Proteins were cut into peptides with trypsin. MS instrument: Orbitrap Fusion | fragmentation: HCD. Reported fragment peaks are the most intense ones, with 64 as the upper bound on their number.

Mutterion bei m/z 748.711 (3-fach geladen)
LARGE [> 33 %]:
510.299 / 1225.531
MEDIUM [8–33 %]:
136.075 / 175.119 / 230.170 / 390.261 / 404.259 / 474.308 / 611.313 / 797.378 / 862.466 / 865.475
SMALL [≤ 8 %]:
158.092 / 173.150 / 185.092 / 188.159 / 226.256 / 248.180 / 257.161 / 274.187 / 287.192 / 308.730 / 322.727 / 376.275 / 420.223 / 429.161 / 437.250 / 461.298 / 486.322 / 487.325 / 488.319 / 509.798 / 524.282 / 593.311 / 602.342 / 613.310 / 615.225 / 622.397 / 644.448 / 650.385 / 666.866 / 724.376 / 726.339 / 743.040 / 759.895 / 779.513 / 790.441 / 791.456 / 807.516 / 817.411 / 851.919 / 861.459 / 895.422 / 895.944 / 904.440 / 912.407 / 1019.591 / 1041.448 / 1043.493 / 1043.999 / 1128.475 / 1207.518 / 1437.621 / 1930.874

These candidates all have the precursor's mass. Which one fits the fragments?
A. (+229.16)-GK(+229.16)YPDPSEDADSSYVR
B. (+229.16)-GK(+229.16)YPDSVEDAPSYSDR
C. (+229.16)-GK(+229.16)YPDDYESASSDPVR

A, peptide (+229.16)-GK(+229.16)YPDPSEDADSSYVR. b and y ions that find a matching peak: 25 for A, 10 for B and 11 for C.

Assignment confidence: 0.99
Peaks accounted for: b5++ = 510.30; y11 = 1225.53; y5 = 611.31; whole tag = 230.17; y1 = 175.12; y7 = 797.38; b3++ = 404.26; imm(Y) = 136.08; b9++ = 724.38; y8 = 912.41; b11++ = 817.41; y11-H2O = 1207.52; b5 = 1019.59; y10 = 1128.48; y13 = 1437.62; b2++ = 322.73; y2-NH3 = 257.16; y6 = 726.34; b8++ = 666.87; y9 = 1041.45; b7++ = 602.34; y1-NH3 = 158.09; DPSE internal = 429.16; b3 = 807.52; b2 = 644.45; y2 = 274.19; PSEDAD internal = 615.23; b1 = 287.19; b10++ = 759.90; PS internal = 185.09; p-NH3+++ = 743.04; y3-NH3 = 420.22; b13++ = 904.44; y3 = 437.25; a3 = 779.51; y4 = 524.28; b12-H2O++ = 851.92